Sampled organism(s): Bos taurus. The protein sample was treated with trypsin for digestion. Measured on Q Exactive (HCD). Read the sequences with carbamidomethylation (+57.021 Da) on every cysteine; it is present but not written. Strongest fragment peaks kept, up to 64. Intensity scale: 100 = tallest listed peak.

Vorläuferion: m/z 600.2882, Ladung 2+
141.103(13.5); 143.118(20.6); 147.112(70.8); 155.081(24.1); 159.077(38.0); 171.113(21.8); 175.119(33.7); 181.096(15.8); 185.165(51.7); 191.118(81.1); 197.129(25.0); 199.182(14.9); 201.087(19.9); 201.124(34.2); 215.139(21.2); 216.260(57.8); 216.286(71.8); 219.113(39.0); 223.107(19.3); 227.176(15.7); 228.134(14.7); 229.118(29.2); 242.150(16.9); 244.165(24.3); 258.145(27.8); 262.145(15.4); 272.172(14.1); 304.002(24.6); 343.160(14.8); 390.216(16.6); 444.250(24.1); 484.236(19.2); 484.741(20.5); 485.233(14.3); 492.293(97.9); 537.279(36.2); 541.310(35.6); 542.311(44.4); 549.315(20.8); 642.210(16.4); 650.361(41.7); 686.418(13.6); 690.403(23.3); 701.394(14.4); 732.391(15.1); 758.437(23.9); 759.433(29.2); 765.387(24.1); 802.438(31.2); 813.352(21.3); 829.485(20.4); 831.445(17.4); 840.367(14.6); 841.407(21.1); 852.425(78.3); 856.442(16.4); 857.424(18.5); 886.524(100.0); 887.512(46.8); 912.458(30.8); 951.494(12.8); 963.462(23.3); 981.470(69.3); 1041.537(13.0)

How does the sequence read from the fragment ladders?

With m/z 600.2882 and charge 2+, the precursor has a neutral mass of 1198.562 Da.

The y ions, taken from the C-terminus, build up from water plus a proton (19.018):
y1 175.119: +156.101 = R
y3 390.216: +215.097 = perhaps N + T, or Q + S (order unknown)
y4 537.279: +147.063 = F
y5 650.361: +113.082 = L/I
y6 765.387: +115.026 = D
y7 852.425: +87.038 = S
y8 981.470: +129.045 = E
From the final y ion to the whole peptide (MH+): 218.10 = perhaps A + F (order unknown)

From these steps alone: <218.10>ESDLF<215.097>R. Leu and Ile weigh the same, so both are written L.

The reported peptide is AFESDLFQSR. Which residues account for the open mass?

AF accounts for the 218.10 gap (calc. 218.106).
QS accounts for the 215.097 gap (calc. 215.091).
Its calculated mass is 1198.562 Da, and the precursor gives 1198.562.

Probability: 99%
Peaks accounted for: [(175.119, "y1"), (191.118, "a2"), (219.113, "b2"), (390.216, "y3"), (537.279, "y4"), (650.361, "y5"), (765.387, "y6"), (852.425, "y7"), (963.462, "y8-18"), (981.470, "y8")]